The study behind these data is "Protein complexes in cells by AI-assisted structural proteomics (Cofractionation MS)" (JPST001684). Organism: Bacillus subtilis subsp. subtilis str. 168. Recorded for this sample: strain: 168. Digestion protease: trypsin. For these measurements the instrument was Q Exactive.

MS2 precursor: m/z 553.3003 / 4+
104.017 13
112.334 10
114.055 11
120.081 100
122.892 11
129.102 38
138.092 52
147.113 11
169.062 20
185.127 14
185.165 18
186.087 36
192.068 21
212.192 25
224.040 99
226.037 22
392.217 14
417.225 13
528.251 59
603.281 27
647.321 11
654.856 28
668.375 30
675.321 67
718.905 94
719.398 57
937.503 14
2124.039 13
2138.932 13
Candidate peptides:
#1 RADGQFVTGGSILYRQRGTK (confidence 90%)
Modifications: none
Formula: C95H156N32O29
Mass error: +0.2 ppm
Explained intensity: 42%
Bonds covered: 5 of 19
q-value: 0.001
Protein: Large ribosomal subunit protein bL27 (rpmA, P05657)
Protein positions: 33-52
Taxon: Bacillus subtilis
Stretches of unproven order: R1-Q5, G9-T19
Fragment annotation:
y1+ 147.113
y12++ 668.375
y13++ 718.905
b5+ 528.251
b6+ 675.321
y1-H2O+ 129.102
F immonium 120.081